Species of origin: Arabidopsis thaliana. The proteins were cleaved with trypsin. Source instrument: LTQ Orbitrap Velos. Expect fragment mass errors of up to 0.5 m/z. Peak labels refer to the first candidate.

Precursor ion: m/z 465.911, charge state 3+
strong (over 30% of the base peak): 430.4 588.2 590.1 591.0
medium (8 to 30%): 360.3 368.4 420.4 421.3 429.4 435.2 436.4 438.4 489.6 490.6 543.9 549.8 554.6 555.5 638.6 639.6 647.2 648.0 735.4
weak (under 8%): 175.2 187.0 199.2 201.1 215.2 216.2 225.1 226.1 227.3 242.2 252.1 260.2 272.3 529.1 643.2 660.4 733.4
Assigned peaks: 215.2 [b2] | 489.6 [b8(2+)] | 554.6 [b9(2+)] | 660.4 [y6-H2O] | 187.0 [a2] | 590.1 [b10(2+) or b5]
Likeliest peptide: VDEM(ox)VKLFEAAK (probable, 85%)
Mods: oxidation on M4 | Molecular formula: C62H102N14O20S | Bonds covered: 3 of 11 | Order not fixed by the main ion series: V1-D2, E3-F8, A10-K12